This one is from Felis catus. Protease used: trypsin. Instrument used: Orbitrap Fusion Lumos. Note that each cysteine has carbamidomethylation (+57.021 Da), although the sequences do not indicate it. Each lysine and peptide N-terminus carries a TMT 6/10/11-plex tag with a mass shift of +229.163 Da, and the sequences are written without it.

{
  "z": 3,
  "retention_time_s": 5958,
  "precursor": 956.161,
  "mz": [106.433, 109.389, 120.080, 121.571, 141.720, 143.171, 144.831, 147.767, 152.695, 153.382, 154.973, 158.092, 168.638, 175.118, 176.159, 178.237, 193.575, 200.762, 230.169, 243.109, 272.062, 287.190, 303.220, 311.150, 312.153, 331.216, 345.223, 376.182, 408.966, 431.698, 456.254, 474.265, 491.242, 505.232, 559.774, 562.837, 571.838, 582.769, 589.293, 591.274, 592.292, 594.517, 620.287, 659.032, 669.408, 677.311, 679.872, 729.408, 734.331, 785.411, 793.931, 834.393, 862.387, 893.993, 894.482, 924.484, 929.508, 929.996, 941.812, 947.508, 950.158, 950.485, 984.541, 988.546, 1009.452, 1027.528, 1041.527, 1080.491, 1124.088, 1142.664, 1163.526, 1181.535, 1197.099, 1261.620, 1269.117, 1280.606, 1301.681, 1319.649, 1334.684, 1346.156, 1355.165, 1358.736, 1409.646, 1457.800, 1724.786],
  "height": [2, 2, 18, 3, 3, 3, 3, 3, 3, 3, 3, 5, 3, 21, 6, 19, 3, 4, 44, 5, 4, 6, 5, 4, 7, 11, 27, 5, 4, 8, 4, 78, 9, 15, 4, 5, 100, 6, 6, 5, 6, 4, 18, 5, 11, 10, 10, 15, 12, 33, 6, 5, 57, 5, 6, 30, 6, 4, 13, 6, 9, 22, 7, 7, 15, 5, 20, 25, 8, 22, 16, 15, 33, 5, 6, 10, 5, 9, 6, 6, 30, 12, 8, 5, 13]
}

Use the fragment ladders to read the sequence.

From precursor m/z 956.161 and charge 3+, the neutral mass comes to 2865.461 Da.

y series, read from the C-terminus, starting from water plus a proton (19.018):
y1 175.118: +156.100 = R
y3 345.223: +170.105 = a gap that could be A + V, or G + L/I
y4 474.265: +129.042 = E
y5 589.293: +115.028 = D
y7 785.411: +196.118 = a gap that could be P + V
y8 1142.664: +357.253 = K(+229.16)
y10 1358.736: +216.072 = a gap that could be D + T, or E + S
y11 1457.800: +99.064 = V
Intact peptide (MH+) less the final y ion: 1408.67 = a stretch that the mass alone does not identify

b ions in order from the N-terminus, measured from a proton (1.007):
b1 331.216: +330.209 = T with the terminal +229.16
b2 491.242: +160.026 = C(+57.02)
b3 620.287: +129.045 = E
b4 677.311: +57.024 = G
b5 734.331: +57.020 = G
b6 862.387: +128.056 = Q
b7 1009.452: +147.065 = F
b8 1080.491: +71.039 = A
b9 1181.535: +101.044 = T
b10 1280.606: +99.071 = V
b11 1409.646: +129.040 = E
b? 1724.786: +315.140 = a gap that could be E + W

Sequence with mass gaps: TCEGGQFATVEV<216.072>K<196.118>DE<170.105>R.

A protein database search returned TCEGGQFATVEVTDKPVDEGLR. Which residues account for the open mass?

216.072 Da is TD, whose residues add up to 216.075.
196.118 Da is PV, whose residues add up to 196.121.
170.105 Da is GL, whose residues add up to 170.106.
The peptide's calculated mass is 2865.458 Da.

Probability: 99%
Annotation:
- 120.080: imm. F
- 158.092: y1-NH3
- 175.118: y1
- 230.169: whole tag
- 243.109: int(GGQ)
- 303.220: a1
- 312.153: int(PVD)
- 331.216: b1
- 345.223: y3
- 456.254: y4-H2O
- 474.265: y4
- 491.242: b2
- 562.837: y8-H2O(2+)
- 571.838: y8(2+)
- 589.293: y5
- 592.292: a3
- 620.287: b3
- 669.408: int(DKPV)
- 677.311: b4
- 679.872: y10(2+)
- 729.408: y11(2+)
- 734.331: b5
- 785.411: y7
- 793.931: y12(2+)
- 834.393: a6
- 862.387: b6
- 893.993: y14(2+)
- 929.508: y15(2+)
- 950.158: precursor-H2O(3+)
- 950.485: precursor-NH3(3+)
- 1009.452: b7
- 1041.527: b15(2+)
- 1080.491: b8
- 1124.088: y19(2+)
- 1142.664: y8
- 1163.526: b9-H2O
- 1181.535: b9
- 1197.099: b18(2+)
- 1261.620: b19(2+)
- 1280.606: b10
- 1358.736: y10
- 1409.646: b11
- 1457.800: y11
- 1724.786: b14